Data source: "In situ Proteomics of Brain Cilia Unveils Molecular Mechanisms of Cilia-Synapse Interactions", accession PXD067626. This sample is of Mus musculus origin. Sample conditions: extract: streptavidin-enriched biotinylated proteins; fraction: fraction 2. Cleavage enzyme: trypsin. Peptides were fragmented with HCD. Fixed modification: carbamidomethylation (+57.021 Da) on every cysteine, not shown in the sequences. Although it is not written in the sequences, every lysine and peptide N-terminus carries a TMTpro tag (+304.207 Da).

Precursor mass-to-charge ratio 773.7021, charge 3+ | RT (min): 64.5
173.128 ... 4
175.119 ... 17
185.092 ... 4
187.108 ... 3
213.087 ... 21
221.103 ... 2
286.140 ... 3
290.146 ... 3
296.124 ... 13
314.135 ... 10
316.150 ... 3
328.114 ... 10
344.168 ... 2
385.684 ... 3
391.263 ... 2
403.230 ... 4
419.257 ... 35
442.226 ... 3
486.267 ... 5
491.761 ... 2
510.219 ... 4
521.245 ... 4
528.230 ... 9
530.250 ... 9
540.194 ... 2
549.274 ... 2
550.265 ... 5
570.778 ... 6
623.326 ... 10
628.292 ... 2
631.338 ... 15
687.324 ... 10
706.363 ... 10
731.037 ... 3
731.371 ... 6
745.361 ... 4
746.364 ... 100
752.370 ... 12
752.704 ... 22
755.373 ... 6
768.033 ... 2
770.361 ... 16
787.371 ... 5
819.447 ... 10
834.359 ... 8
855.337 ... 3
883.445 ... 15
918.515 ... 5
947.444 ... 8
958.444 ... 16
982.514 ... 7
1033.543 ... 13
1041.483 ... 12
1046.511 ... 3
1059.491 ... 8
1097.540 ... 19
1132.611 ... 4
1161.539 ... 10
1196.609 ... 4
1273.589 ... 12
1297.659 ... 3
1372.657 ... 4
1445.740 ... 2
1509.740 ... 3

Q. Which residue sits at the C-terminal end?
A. R = arginine.

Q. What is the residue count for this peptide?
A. 17 amino acid residues.

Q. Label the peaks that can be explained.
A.
175.119  y1 +R
290.146  y2 +D
403.230  y3 +L
550.265  y4 +M(ox)
687.324  y5 +H
344.168  y5 2+
834.359  y6 +M(ox)
947.444  y7 +I
1046.511  y8 +V
1161.539  y9 +D
787.371  y13 2+
419.257  b1 +N
631.338  b3 +PD
746.364  b4 +D
958.444  b6 +PD
1059.491  b7 +T
1273.589  b9 +VD
1372.657  b10 +V
486.267  y4-CH4SO
623.326  y5-CH4SO
770.361  y6-CH4SO
883.445  y7-CH4SO
982.514  y8-CH4SO
1097.540  y9-CH4SO
1196.609  y10-CH4SO
1297.659  y11-CH4SO
1509.740  y13-CH4SO
755.373  y13-CH4SO 2+
1041.483  b7-H2O
391.263  a1
752.370  p-CH4SO 3+
768.033  p-NH3 3+
185.092  PD-CO internal
213.087  PD internal
296.124  PDT-H2O internal
314.135  PDT internal
316.150  DTV internal
328.114  PDD internal
528.230  PDTVD internal
540.194  PDDPD internal
752.704  p-CH4SO 3+ M+1

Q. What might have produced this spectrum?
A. NPDDPDTVDVIM(ox)HM(ox)LDR (very high)

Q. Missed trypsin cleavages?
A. It has none.

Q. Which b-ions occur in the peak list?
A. b1, b3, b4, b6, b7, b9 and b10.

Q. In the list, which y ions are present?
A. y1, y2, y3, y4, y5, y6, y7, y8, y9 and y13.